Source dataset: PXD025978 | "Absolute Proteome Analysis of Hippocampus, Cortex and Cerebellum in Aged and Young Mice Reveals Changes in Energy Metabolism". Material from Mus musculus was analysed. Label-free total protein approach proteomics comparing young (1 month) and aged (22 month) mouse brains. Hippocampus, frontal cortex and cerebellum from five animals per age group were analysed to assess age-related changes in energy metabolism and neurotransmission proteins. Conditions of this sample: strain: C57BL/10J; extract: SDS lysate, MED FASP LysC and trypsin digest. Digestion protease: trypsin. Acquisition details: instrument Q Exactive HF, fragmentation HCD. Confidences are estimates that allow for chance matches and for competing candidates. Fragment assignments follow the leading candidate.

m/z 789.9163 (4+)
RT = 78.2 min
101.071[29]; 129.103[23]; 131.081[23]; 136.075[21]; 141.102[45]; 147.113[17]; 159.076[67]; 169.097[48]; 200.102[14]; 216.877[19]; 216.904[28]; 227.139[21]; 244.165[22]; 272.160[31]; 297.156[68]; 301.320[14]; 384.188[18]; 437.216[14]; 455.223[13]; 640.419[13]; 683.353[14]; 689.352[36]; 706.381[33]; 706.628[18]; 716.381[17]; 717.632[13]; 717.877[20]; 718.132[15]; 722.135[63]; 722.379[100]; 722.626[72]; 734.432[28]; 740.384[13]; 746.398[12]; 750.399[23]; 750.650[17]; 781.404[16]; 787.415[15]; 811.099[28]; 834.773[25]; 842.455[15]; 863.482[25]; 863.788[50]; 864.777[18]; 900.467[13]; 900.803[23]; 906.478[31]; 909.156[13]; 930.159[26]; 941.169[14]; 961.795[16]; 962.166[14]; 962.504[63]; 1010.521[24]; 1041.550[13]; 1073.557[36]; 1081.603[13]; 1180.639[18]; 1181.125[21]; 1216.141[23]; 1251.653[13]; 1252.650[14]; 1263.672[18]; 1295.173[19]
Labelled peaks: 147.113 y1 +K; 734.432 y6; 863.482 y7 +E; 1010.521 y8 +M[Oxidation]; 689.352 y12++; 1073.557 y19++; 1180.639 y21++ +TL; 787.415 y21+++; 1216.141 y22++ +A; 811.099 y22+++; 1251.653 y23++ +A; 834.773 y23+++; 1295.173 y24++ +S; 863.788 y24+++; 906.478 y25+++ +Q; 930.159 y26+++ +A; 962.504 y27+++ +P; 750.399 y28++++ +L; 159.076 b2 +SA; 272.160 b3 +L; 129.103 y1-H2O; 131.081 a2; 244.165 a3; 297.156 int PAQ; 384.188 int PAQS; 455.223 int PAQSA; 101.071 imm. Q; 750.650 y28++++ 13C
Likeliest peptide: SALPAQSAATLPARTLETPAAQM[Oxidation]EGFLNRK [90%]
PTMs: oxidation on M23 | Molecular formula: C136H226N40O44S | Theoretical neutral mass: 3155.6397 Da | Error: -1.2 ppm | Explained intensity: 49% | Source protein: Spectrin beta chain, non-erythrocytic 1 (Sptbn1, Q62261) | Protein positions: 2177-2206 | Species: Mus musculus